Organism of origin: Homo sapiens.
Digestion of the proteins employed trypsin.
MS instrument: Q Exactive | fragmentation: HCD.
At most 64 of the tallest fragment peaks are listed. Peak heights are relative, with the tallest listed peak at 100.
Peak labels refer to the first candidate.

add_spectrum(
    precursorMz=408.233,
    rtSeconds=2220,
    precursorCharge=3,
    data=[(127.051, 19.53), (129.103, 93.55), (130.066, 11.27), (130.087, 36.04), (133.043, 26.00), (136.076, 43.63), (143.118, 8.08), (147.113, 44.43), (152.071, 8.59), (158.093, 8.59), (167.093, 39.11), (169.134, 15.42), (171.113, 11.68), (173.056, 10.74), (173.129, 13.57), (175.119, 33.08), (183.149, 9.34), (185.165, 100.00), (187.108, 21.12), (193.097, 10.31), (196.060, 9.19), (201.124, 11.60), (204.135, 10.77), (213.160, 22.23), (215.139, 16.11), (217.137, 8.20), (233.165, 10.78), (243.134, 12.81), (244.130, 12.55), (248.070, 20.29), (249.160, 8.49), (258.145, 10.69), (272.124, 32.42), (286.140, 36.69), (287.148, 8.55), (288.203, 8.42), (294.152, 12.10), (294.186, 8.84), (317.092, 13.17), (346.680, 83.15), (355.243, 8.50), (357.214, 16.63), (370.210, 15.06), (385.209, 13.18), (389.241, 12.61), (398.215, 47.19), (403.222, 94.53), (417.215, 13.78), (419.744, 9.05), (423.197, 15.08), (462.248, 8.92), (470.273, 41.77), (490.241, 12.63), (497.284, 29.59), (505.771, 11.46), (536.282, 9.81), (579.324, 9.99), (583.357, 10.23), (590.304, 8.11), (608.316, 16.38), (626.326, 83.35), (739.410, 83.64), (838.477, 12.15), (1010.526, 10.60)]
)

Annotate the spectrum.
147.113 y1
204.135 y2
398.215 y3
497.284 y4
626.326 y5
739.410 y6
370.210 y6 2+
838.477 y7
419.744 y7 2+
1010.526 y9
505.771 y9 2+
213.160 b2
385.209 b4
129.103 y1-H2O
130.087 y1-NH3
187.108 y2-NH3
608.316 y5-H2O
185.165 a2
357.214 a4
272.124 int(GDV)
286.140 int(LGD)
423.197 int(EVH(+57.02))
536.282 int(IEVH(+57.02))

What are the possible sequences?
VLGDVIEVH(+57.02)GK
Estimated probability: 90%
Alternatives: nothing close

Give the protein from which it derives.
Alpha-crystallin B chain (CRYAB, P02511), residues 93 to 103.

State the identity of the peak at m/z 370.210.
Ion: y6 2+. m/z: 370.210. Corresponds to the last 6 residues (IEVHGK), charge 2+.

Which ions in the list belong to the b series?
b2 and b4.

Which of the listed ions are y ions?
y1, y2, y3, y4, y5, y6, y7 and y9.